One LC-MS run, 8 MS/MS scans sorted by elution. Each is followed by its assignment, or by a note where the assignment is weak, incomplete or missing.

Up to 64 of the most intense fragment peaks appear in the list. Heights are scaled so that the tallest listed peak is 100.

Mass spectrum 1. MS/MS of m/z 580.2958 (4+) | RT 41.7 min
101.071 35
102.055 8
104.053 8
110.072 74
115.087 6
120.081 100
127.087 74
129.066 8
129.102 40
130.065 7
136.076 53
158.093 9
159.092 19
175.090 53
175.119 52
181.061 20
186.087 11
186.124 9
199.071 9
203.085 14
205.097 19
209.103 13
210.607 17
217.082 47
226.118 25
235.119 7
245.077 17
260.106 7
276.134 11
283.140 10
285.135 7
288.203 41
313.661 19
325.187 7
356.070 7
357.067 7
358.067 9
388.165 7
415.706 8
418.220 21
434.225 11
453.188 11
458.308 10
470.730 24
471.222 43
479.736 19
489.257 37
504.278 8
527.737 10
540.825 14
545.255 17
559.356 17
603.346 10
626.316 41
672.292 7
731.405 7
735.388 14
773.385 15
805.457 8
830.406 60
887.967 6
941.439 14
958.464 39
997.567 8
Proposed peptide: DENGKPQVPFHTVYM[+15.9949]TGLIR
Certainty: fairly confident, 90%
Monoisotopic mass: 2317.1525 Da
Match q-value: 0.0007
Protein's organism: Escherichia coli
Observed mass: 2317.154 Da
Matched peaks:
imm F 120.081
imm H 110.072
imm Y 136.076
y1 175.119
a2 217.082
y2 288.203
imm Q 101.071
y5 559.356
b2 245.077
y4 458.308
y1-NH3 158.093
imm M 104.053
imm E 102.055
y7-CH4SO 805.457
int PQV 325.187
y15(2+) 887.967

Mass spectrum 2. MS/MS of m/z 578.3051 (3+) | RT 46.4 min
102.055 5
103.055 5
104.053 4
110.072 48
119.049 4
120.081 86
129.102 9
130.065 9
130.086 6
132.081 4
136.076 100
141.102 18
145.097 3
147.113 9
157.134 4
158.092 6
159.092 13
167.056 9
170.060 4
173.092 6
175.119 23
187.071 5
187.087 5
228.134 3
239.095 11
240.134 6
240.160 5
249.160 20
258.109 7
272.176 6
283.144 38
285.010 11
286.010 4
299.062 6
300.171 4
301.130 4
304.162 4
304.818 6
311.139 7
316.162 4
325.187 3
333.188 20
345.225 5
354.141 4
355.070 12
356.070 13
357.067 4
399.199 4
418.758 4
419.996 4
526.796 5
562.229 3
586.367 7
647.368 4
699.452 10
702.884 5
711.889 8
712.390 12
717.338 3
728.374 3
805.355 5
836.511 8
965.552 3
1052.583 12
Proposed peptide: FYEGAISEHLQIGIR
Certainty: confident, 99%
Monoisotopic mass: 1731.8944 Da
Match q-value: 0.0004
Protein's organism: Escherichia coli
Observed mass: 1731.893 Da
Matched peaks:
imm Y 136.076
imm F 120.081
imm H 110.072
a2 283.144
y1 175.119
y13(2+) M+1 712.390
y9 1052.583
y6 699.452
y7 836.511
y13(2+) 711.889
int EGA 258.109
b2 311.139
y5 586.367
y1-NH3 158.092
int EG 187.071
y9(2+) 526.796
y13-H2O(2+) 702.884
y3 345.225
imm E 102.055
int SEH 354.141
y12(2+) 647.368
y7(2+) 418.758
y8 965.552

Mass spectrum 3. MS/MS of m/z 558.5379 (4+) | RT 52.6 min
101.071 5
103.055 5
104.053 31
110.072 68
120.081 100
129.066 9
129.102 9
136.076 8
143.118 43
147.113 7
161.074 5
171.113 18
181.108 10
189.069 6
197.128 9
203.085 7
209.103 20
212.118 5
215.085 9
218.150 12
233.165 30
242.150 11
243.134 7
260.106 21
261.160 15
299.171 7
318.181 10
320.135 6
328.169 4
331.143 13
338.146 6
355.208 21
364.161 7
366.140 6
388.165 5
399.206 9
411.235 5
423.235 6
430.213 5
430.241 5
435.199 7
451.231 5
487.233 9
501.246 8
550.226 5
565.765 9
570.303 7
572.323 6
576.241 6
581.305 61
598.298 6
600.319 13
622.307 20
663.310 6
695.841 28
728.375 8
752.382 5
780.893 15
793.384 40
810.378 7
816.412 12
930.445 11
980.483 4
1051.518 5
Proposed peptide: AGMAVGLAGLFIEAHPDPEHAK
Certainty: confident, 99%
Monoisotopic mass: 2230.1205 Da
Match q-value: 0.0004
Protein's organism: Escherichia coli
Observed mass: 2230.122 Da
Matched peaks:
imm F 120.081
imm H 110.072
y5 581.305
int AV-CO 143.118
y7 793.384
imm M 104.053
int LF-CO 233.165
y12(2+) 695.841
b3 260.106
y3 355.208
int AH 209.103
y11(2+) 622.307
int AV 171.113
y14(2+) 780.893
int LF 261.160
b7 600.319
b4 331.143
y15(2+) 816.412
y2 218.150
y8 930.445
int GLA 242.150
int GLF 318.181
int AH-CO 181.108
y10(2+) 565.765
b6 487.233
y1-H2O 129.102
b2 129.066
y9(2+) 501.246
b9 728.375
int PEH 364.161
int IE 243.134
int MA 203.085
int EAHP 435.199
int GLAG 299.171
y1 147.113
a7 572.323
int EAH 338.146
int EAH-H2O 320.135
int GM 189.069
int PDPEH 576.241
a2 101.071
int GM-CO 161.074
int IEAH 451.231
b5 430.213
y13(2+) 752.382

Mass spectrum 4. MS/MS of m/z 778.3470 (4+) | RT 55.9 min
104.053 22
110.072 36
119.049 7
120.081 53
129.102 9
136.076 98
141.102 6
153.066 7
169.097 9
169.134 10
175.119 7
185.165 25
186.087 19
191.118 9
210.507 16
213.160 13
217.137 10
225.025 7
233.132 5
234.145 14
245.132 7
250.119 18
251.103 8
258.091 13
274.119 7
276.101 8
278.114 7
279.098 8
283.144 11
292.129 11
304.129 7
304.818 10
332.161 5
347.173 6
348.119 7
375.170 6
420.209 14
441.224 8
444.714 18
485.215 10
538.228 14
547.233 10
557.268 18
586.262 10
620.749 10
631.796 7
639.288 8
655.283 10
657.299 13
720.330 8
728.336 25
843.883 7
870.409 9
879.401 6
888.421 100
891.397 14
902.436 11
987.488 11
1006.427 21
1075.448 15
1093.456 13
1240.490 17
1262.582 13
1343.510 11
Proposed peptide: AFEHTAAYDSM[+15.9949]IANYFGSMVPAYHGESK
Certainty: confident, 99%
Monoisotopic mass: 3109.3586 Da
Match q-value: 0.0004
Protein's organism: Escherichia coli
Observed mass: 3109.359 Da
Matched peaks:
y8 888.421
imm Y 136.076
imm F 120.081
imm H 110.072
b7 728.336
imm M 104.053
b9 1006.427
int AN 186.087
y5 557.268
int NY-CO 250.119
y8(2+) 444.714
b11 1240.490
b10-H2O 1075.448
y2 234.145
y4 420.209
b10-H2O(2+) 538.228
b8 891.397
int GSM-H2O 258.091
y12 1262.582
b6 657.299
b10 1093.456
y9 987.488
int FGS 292.129
b5 586.262
int PAYHGE 655.283
b11(2+) 620.749
b10(2+) 547.233
b4 485.215
int PA 169.097
y1-H2O 129.102
a2 191.118
y8-H2O 870.409
y6 720.330
int YD 279.098
b6-H2O 639.288
int GSM 276.101
int YD-CO 251.103
int NY 278.114
int FGS-H2O 274.119
y12(2+) 631.796
y15(2+) 843.883
y16(2+) 879.401
int PA-CO 141.102
int GSMV 375.170
int M[+15.9949]IA 332.161

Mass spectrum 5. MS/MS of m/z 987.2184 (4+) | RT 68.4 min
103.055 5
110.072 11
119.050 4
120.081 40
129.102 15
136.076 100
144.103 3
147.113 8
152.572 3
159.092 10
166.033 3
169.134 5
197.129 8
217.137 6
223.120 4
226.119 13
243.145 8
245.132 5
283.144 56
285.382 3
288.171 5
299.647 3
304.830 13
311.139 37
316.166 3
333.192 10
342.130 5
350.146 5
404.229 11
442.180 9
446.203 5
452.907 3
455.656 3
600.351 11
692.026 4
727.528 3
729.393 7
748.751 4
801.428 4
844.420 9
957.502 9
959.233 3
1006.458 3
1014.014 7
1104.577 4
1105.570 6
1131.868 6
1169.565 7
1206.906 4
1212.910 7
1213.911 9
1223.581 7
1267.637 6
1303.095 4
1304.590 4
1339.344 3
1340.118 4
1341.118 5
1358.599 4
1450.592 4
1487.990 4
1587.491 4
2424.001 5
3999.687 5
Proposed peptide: YFMLNKPQGYVC[+57.0215]STDDPDHPTVLYFLDEPVAWK
Certainty: fairly confident, 90%
Monoisotopic mass: 3944.8430 Da
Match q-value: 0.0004
Protein's organism: Escherichia coli
Observed mass: 3944.844 Da
Matched peaks:
imm Y 136.076
a2 283.144
imm F 120.081
b2 311.139
y1-H2O 129.102
int PQ 226.119
y3 404.229
y5 600.351
imm H 110.072
imm W 159.092
y2 333.192
y7 844.420
b3 442.180
y8 957.502
y1 147.113
int PV 197.129
int NK 243.145
y17(2+) 1014.014
y6 729.393
y10 1267.637
int ML-CO 217.137
int DEP 342.130
int PV-CO 169.134
int PDH 350.146
int ML 245.132
int PQGY 446.203
b23(2+) 1340.118
y9 1104.577
y22(2+) 1303.095
y2-NH3 316.166

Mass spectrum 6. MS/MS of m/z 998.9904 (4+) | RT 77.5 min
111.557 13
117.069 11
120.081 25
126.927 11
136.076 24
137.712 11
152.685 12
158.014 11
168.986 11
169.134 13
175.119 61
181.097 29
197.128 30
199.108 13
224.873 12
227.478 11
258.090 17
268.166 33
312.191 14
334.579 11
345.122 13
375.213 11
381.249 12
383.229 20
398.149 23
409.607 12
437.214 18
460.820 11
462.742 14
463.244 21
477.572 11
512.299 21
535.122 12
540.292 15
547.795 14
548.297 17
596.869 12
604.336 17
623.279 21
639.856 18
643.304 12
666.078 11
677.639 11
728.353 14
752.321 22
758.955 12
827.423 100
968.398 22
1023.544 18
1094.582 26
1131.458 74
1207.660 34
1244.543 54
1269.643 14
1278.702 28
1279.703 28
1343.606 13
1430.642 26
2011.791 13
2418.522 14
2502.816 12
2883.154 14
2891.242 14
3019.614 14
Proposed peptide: ALAHFMGVPVAIAPTIASTDAPC[+57.0215]SALSVIYTDEGEFDR
Certainty: fairly confident, 90%
Monoisotopic mass: 3991.9336 Da
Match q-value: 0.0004
Protein's organism: Escherichia coli
Observed mass: 3991.932 Da
Matched peaks:
b8 827.423
y9 1131.458
y1 175.119
y10 1244.543
b12 1207.660
int PVA 268.166
int VP 197.128
int PT-H2O 181.097
b13 M+1 1279.703
b13 1278.702
y12 1430.642
b11 1094.582
imm F 120.081
imm Y 136.076
y8 968.398
y6 752.321
a5 512.299
y5 623.279
int IAPT 383.229
b13(2+) 639.856
b10 1023.544
y3 437.214
int PC[+57.0215] 258.090
b12(2+) 604.336
b11(2+) M+1 548.297
b5 540.292
int PTI 312.191
b7 728.353
b9(2+) 462.742
b11(2+) 547.795
y11 1343.606
int PC[+57.0215]S 345.122
int VP-CO 169.134
int PT 199.108
int PVAI 381.249
b4-H2O 375.213

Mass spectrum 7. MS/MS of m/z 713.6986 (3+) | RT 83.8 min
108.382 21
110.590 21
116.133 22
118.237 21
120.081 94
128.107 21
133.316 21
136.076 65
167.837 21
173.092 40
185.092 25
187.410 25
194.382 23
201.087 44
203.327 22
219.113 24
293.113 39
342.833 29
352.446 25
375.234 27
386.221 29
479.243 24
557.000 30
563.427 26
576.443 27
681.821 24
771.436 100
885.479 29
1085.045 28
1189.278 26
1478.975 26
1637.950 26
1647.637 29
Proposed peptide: AEYEMLVAFVTNPGEILSR
Certainty: tentative, 60%
Observed mass: 2138.074 Da
Matched peaks:
y7 771.436
imm F 120.081
imm Y 136.076
b2 201.087
a2 173.092
int EY 293.113
y7(2+) 386.221
y8 885.479
y3 375.234
int AF 219.113

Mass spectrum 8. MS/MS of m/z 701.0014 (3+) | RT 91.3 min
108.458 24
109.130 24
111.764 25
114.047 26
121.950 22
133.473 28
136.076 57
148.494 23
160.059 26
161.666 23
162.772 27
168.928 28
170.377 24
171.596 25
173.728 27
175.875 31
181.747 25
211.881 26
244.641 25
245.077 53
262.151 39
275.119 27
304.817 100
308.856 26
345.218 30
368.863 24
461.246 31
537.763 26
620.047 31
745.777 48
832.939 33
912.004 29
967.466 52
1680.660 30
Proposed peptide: DEAVDINTYIFDMLQASR
Certainty: tentative, 60%
Observed mass: 2099.982 Da
Matched peaks:
imm Y 136.076
b2 245.077
y8 967.466
y2 262.151
y4 461.246

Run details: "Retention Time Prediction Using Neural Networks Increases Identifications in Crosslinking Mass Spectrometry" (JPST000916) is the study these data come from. Sample organism: Escherichia coli. E. coli K-12 lysate SEC-fractionated, crosslinked with DSS, pooled, reduced/alkylated, LysC/trypsin digested, SCX and hSAX fractionated; nano-RP C18 50 cm LC, Q Exactive HF (or Fusion Lumos), top10 stepped-HCD, precursors z=3-6. Recorded for this sample: strain: K-12 BW25113; material: cell lysate (soluble high molecular weight proteome); treatment: crosslinked with disuccinimidyl suberate; extract: SEC fractions pooled, SCX and hSAX fractionation; fraction: SCX 18, hSAX 10. Proteins were digested with trypsin.